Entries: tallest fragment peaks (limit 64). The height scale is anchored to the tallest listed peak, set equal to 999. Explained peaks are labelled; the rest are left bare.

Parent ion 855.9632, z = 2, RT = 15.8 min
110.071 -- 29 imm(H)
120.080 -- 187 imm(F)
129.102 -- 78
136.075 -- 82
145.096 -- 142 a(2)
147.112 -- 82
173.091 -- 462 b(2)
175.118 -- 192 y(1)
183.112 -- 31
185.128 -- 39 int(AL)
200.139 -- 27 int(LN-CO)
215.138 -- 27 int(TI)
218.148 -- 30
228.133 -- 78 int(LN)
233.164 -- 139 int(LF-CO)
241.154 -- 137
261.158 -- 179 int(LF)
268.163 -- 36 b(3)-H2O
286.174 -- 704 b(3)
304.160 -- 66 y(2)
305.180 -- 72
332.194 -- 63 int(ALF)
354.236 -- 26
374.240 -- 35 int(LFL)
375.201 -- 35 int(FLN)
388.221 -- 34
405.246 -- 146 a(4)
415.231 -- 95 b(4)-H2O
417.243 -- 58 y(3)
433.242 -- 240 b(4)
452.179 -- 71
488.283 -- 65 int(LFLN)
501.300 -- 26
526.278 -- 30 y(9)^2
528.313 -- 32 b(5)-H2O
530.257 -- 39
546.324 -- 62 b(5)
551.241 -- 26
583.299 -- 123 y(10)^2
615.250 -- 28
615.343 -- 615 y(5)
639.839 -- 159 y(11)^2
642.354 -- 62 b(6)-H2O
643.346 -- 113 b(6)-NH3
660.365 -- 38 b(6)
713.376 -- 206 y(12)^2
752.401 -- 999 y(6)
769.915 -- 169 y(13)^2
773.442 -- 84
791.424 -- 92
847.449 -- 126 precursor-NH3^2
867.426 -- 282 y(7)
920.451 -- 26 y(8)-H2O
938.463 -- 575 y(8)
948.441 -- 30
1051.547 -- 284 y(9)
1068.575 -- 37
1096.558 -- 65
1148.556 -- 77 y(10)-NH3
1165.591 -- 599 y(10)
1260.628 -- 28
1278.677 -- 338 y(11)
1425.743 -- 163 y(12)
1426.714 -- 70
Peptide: TALFLNLADHPTIER
Conf.: 0.99
Lower-ranked matches: none
Theoretical neutral mass: 1709.9101 Da; Error: +1.0 ppm; Matched intensity: 87%; Bond coverage: 12 of 14; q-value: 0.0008; Protein match: V-type proton ATPase subunit B (vatB, Q76NU1); Location: 234-248; Taxon: Dictyostelium discoideum; Neutral mass: 1709.912 Da; Order not shown by the fragments: T1-A2, P11-T12

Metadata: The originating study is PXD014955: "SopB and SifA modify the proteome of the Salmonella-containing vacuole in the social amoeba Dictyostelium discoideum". Organisms in this study: Dictyostelium discoideum and Salmonella enterica subsp. enterica serovar Typhimurium str. 14028S. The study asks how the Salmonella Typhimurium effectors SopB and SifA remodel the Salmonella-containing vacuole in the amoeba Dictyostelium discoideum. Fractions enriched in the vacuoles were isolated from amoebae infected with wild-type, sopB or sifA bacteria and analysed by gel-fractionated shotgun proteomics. Protease: trypsin. Setup: Q Exactive, HCD.